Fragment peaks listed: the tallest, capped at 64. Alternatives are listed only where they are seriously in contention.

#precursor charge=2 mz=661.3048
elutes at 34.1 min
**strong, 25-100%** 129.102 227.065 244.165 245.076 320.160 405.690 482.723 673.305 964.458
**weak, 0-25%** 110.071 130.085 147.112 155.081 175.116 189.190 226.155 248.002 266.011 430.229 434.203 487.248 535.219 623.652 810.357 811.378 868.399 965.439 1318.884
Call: EDLPGHGEGPGEK [99%]
Modifications: none | Molecular formula: C55H84N16O22 | Theoretical neutral mass: 1320.5946 Da | Matched intensity: 56% | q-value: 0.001 | Protein match: dTDP-glucose 4,6-dehydratase (cps2N, Q04MA3) | Protein positions: 136-148 | Protein's organism: Streptococcus pneumoniae
Marked peaks:
- 147.112: y1
- 430.229: y4
- 487.248: y5
- 673.305: y7
- 405.690: y8(2+)
- 434.203: y9(2+)
- 964.458: y10
- 482.723: y10(2+)
- 245.076: b2
- 129.102: y1-H2O
- 130.085: y1-NH3
- 227.065: b2-H2O
- 155.081: internal PG
- 110.071: H immonium

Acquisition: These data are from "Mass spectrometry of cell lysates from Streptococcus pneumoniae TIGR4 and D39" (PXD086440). Organisms in this study: Streptococcus pneumoniae TIGR4 and Streptococcus pneumoniae D39. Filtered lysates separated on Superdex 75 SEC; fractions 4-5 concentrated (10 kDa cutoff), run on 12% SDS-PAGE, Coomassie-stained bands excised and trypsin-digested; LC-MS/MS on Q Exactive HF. Sample details: strain: D39; genotype: wild type; material: cell lysate; extract: size-exclusion fractions 4-5, >10 kDa, SDS-PAGE band. Digest: trypsin. Acquired on Q Exactive HF.